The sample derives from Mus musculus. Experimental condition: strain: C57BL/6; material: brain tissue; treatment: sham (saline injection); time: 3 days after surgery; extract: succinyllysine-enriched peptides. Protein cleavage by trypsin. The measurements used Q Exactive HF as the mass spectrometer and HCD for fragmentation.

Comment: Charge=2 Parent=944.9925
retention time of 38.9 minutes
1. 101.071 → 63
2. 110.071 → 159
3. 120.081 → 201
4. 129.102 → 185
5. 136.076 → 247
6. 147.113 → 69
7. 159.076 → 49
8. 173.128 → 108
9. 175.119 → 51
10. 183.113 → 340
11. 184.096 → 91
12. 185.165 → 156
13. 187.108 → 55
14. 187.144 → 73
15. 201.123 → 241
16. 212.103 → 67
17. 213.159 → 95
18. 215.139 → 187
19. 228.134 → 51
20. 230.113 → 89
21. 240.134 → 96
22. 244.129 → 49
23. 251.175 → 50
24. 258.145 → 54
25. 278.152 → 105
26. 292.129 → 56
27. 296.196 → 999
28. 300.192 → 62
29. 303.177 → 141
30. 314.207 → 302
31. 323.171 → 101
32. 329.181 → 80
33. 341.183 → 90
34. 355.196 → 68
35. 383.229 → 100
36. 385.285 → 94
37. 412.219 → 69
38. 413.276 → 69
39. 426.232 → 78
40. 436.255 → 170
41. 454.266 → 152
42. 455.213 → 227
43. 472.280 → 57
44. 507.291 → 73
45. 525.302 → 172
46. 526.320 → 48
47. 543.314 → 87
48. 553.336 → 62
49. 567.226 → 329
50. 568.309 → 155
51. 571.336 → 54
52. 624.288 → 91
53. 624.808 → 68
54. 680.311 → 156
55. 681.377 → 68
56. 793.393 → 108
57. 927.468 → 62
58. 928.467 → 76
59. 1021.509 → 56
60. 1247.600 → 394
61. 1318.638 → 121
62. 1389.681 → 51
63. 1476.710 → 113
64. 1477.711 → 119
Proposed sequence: VTLVSAAPEK(succ)LIC(cam)EMK
Estimated probability: 0.99
Next best: none close
Mods: succinylation on K10 and carbamidomethylation on C13
Elemental formula: C82H141N19O27S2
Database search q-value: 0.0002
Protein match: Acyl-coenzyme A thioesterase 13 (Acot13, Q9CQR4)
Location: 28-43
Taxon: Mus musculus
Precursor neutral mass: 1887.970 Da
Order not fixed by the main ion series: V1-T2, P8-E9, C13-E14
Peak identities:
1. 101.071 → 63 (none)
2. 110.071 → 159 (none)
3. 120.081 → 201 (none)
4. 129.102 → 185 (y1-H2O)
5. 136.076 → 247 (none)
6. 147.113 → 69 (y1)
7. 159.076 → 49 (int(SA))
8. 173.128 → 108 (a2)
9. 175.119 → 51 (none)
10. 183.113 → 340 (b2-H2O)
11. 184.096 → 91 (none)
12. 185.165 → 156 (int(LV-CO))
13. 187.108 → 55 (int(VS))
14. 187.144 → 73 (int(TL-CO))
15. 201.123 → 241 (b2)
16. 212.103 → 67 (int(SAA-H2O))
17. 213.159 → 95 (int(LV))
18. 215.139 → 187 (int(TL))
19. 228.134 → 51 (none)
20. 230.113 → 89 (int(SAA))
21. 240.134 → 96 (int(AAP))
22. 244.129 → 49 (none)
23. 251.175 → 50 (none)
24. 258.145 → 54 (int(VSA))
25. 278.152 → 105 (y2)
26. 292.129 → 56 (none)
27. 296.196 → 999 (b3-H2O)
28. 300.192 → 62 (int(LVS))
29. 303.177 → 141 (none)
30. 314.207 → 302 (b3)
31. 323.171 → 101 (none)
32. 329.181 → 80 (int(VSAA))
33. 341.183 → 90 (none)
34. 355.196 → 68 (none)
35. 383.229 → 100 (none)
36. 385.285 → 94 (none)
37. 412.219 → 69 (none)
38. 413.276 → 69 (b4)
39. 426.232 → 78 (none)
40. 436.255 → 170 (none)
41. 454.266 → 152 (none)
42. 455.213 → 227 (int(PEK(succ)))
43. 472.280 → 57 (none)
44. 507.291 → 73 (none)
45. 525.302 → 172 (none)
46. 526.320 → 48 (none)
47. 543.314 → 87 (none)
48. 553.336 → 62 (b6-H2O)
49. 567.226 → 329 (y4)
50. 568.309 → 155 (none)
51. 571.336 → 54 (none)
52. 624.288 → 91 (none)
53. 624.808 → 68 (none)
54. 680.311 → 156 (y5)
55. 681.377 → 68 (int(PEK(succ)LI))
56. 793.393 → 108 (y6)
57. 927.468 → 62 (none)
58. 928.467 → 76 (none)
59. 1021.509 → 56 (y7)
60. 1247.600 → 394 (y9)
61. 1318.638 → 121 (y10)
62. 1389.681 → 51 (y11)
63. 1476.710 → 113 (y12)
64. 1477.711 → 119 (y12 13C)